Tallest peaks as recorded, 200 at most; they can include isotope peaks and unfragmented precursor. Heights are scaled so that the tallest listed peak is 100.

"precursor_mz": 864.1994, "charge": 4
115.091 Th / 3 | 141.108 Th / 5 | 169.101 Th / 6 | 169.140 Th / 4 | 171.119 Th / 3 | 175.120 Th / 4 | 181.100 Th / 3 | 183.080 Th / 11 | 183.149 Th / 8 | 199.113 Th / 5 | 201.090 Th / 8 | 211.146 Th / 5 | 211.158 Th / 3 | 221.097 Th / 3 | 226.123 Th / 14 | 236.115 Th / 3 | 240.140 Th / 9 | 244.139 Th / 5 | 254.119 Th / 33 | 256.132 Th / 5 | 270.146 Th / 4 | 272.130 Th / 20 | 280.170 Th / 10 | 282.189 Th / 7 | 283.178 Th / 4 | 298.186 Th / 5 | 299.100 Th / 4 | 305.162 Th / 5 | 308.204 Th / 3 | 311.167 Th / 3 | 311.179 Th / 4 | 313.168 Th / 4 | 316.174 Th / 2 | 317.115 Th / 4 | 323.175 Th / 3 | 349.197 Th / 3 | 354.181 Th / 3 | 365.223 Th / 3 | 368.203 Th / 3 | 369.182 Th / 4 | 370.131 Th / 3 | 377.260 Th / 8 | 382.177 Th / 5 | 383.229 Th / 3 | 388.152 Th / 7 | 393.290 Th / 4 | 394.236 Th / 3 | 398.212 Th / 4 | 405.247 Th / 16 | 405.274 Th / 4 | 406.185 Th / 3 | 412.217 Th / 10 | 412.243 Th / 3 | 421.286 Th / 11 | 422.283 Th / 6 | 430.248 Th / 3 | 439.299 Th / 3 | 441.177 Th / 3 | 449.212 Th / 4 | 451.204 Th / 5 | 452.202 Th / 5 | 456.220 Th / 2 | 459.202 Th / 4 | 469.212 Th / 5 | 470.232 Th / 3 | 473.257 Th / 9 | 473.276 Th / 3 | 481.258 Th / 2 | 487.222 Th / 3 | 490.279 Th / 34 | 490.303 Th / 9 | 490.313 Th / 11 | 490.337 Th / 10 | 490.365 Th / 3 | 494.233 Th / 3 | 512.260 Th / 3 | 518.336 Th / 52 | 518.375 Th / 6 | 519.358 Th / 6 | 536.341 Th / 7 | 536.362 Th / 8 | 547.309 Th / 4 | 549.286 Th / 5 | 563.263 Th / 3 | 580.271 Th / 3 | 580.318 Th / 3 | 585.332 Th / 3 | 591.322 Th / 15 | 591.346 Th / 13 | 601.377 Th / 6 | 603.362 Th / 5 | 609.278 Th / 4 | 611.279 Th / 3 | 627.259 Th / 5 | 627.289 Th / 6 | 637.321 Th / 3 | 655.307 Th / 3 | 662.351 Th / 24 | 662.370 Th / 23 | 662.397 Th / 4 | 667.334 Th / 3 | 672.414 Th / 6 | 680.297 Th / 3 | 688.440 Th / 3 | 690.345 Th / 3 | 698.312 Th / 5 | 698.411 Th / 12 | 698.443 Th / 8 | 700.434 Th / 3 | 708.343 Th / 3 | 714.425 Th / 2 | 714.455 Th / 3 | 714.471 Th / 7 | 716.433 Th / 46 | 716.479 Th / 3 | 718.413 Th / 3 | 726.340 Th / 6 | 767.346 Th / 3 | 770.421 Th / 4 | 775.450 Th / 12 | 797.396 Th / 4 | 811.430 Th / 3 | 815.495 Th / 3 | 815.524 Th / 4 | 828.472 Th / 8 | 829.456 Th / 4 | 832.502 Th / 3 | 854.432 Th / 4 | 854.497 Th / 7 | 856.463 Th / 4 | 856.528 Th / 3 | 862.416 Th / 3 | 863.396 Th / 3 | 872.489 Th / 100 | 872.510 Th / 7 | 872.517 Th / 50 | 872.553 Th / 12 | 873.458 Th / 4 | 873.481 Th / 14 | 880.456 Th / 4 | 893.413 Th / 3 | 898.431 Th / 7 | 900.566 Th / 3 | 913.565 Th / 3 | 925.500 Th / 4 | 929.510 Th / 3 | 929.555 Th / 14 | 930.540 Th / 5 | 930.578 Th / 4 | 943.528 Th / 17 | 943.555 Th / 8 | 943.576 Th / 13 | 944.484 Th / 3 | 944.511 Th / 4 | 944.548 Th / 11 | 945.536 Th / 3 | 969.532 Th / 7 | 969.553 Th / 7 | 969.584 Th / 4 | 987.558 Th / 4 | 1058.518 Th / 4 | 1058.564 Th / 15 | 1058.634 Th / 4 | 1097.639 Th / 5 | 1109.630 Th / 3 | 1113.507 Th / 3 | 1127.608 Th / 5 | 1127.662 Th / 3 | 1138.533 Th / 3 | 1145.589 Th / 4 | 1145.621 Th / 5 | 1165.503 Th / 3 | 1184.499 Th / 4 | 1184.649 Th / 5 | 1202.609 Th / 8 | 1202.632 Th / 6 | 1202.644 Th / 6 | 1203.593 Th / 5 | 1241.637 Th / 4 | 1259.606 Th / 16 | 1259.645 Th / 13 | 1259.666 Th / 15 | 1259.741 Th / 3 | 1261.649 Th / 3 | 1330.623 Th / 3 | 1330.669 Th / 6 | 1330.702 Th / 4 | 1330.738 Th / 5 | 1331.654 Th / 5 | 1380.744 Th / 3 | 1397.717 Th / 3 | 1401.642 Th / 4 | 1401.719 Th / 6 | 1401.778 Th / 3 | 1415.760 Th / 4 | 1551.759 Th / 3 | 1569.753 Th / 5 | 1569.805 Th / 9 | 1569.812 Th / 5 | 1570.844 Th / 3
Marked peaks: 175.120 y1 +R | 490.279 y4 +PAF | 591.322 y5 +T | 662.370 y6 +A | 775.450 y7 +I | 872.489 y8 +P | 943.528 y9 +A | 1058.564 y10 +D | 1145.621 y11 +S | 1202.609 y12 +G | 1259.645 y13 +G | 1330.669 y14 +A | 1401.719 y15 +A | 1569.805 y17 +PA | 944.484 y21²⁺ | 201.090 b2 +(ac)-AS | 272.130 b3 +A | 369.182 b4 +P | 470.232 b5 +T | 987.558 b10 | 305.162 y2-NH3 | 473.257 y4-NH3 | 323.175 y6-NH3²⁺ | 854.497 y8-H2O | 925.500 y9-H2O | 1127.608 y11-H2O | 1184.649 y12-H2O | 1241.637 y13-H2O | 1551.759 y17-H2O | 183.080 b2-H2O | 254.119 b3-H2O | 452.202 b5-H2O | 549.286 b6-H2O | 856.463 b9-H2O | 969.532 b10-H2O | 1380.744 b14-H2O | 244.139 a3 | 240.140 PAA internal | 256.132 SAP internal | 270.146 APT internal | 317.115 GGSD internal | 383.229 PIAT internal | 405.247 PPPL internal | 412.217 PVTN internal | 421.286 PPLL internal | 487.222 PASGSS internal | 518.336 PPPLL internal | 580.318 PVTNPA internal | 603.362 PTPPPL internal | 422.283 PPLL internal M+1 | 1203.593 y12 M+1 | 1331.654 y14 M+1
Peptide call: (ac)-ASAPTPPPLLPVTNPASGSSPAAAGGSDAPIATPAFR (prob. 0.90)
Molecular formula: C153H241N41O50
Precursor error: +3.2 ppm
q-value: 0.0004

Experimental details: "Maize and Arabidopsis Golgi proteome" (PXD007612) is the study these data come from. Species listed for the study: Arabidopsis thaliana and Zea mays. The proteins were cleaved with trypsin. What were the spectra measured on? TripleTOF 5600.